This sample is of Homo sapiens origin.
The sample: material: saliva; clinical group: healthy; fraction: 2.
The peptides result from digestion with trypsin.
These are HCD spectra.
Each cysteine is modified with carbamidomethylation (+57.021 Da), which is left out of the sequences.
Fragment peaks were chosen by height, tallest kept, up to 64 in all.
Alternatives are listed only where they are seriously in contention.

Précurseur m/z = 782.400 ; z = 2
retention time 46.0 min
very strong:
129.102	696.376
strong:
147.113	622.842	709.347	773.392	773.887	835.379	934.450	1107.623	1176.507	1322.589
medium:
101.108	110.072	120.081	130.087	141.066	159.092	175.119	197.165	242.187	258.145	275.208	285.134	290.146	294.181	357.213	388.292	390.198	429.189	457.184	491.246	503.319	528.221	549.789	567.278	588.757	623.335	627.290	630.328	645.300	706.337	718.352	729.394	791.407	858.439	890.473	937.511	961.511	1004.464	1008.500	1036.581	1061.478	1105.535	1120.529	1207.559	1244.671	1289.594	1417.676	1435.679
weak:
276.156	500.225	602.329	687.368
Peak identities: none made
Possible sequences: unassigned